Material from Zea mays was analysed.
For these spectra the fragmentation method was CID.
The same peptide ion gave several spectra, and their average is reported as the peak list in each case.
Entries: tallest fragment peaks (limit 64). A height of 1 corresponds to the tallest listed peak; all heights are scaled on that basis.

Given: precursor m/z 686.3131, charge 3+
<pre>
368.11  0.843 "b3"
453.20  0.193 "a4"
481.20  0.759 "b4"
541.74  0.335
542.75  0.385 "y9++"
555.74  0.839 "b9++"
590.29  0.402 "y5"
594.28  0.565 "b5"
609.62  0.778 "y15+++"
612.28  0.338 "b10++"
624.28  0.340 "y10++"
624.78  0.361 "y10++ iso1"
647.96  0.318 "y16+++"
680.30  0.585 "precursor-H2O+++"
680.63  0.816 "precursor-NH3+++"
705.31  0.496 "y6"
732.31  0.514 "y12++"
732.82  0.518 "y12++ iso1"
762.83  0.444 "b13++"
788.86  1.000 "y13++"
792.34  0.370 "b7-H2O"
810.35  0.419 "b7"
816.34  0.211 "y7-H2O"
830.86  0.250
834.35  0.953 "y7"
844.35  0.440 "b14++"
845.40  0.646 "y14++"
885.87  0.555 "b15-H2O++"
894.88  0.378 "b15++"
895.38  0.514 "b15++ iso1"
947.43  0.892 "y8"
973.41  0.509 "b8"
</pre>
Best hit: DDHLLSEYHLEDGYTLH, 99%
Share of listed intensity explained: 97%
Residues the ladder does not order: S6-E7, L16-H17